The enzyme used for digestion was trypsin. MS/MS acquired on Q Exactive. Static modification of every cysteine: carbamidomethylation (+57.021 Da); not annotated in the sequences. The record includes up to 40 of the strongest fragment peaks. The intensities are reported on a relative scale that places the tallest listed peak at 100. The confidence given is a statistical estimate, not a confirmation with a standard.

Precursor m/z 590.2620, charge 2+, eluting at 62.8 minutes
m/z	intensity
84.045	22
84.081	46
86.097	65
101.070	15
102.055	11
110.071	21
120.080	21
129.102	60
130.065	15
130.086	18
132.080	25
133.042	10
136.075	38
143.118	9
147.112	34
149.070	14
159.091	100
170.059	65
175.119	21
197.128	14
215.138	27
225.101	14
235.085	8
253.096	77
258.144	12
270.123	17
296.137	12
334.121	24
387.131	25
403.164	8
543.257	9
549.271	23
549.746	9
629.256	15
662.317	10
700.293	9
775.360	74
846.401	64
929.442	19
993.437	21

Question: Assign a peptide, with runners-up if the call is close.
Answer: WM(ox)APECLEK
Probability correct: 99%

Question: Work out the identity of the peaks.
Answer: 84.05 -> imm(E-H2O) | 84.08 -> imm(K-NH3) | 86.10 -> imm(L/I) | 102.06 -> imm(E) | 129.10 -> y1-H2O | 130.09 -> y1-NH3 | 133.04 -> imm(C(cam)) | 147.11 -> y1 | 159.09 -> imm(W) | 258.14 -> y2-H2O | 270.12 -> b2-CH4SO | 334.12 -> b2 | 387.13 -> internal PEC | 403.16 -> internal ECL | 549.27 -> y4 | 629.26 -> internal PECLE | 775.36 -> y6 | 846.40 -> y7 | 929.44 -> y8-CH4SO | 993.44 -> y8

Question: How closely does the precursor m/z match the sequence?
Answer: The m/z calculates to 590.2623, so the error is -0.5 ppm.

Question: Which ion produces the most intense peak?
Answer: The m/z 159.091 peak is imm(W), meaning the immonium ion of tryptophan.

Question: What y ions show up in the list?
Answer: y1, y4, y6, y7 and y8.

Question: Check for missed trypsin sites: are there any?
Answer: No.